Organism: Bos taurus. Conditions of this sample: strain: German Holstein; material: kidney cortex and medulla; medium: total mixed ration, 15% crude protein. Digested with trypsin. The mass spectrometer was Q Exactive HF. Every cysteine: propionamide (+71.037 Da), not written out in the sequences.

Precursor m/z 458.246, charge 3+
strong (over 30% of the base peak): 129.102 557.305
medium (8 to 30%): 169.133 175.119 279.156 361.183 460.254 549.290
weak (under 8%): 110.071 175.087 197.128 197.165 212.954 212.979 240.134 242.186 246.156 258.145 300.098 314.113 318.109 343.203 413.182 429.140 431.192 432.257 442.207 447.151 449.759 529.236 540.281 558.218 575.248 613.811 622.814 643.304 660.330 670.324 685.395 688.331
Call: KEW[Oxidation]DLKPVADR
Estimated confidence: moderate, 75%
Other possibilities: none
Labelled peaks:
169.133 int(PV-CO)
175.119 y1
197.128 int(PV)
240.134 b2-H2O
242.186 int(LK)
258.145 b2
279.156 y5^2+
318.109 int(W[Oxidation]D)
343.203 y6^2+
361.183 y3
429.140 int(EW[Oxidation]D-H2O)
431.192 int(W[Oxidation]DL)
442.207 b3-H2O
447.151 int(EW[Oxidation]D)
460.254 y4
540.281 y5-NH3
549.290 y9-H2O^2+
557.305 y5
558.218 b4-NH3
575.248 b4
613.811 y10-H2O^2+
622.814 y10^2+
670.324 b5-H2O
685.395 y6
688.331 b5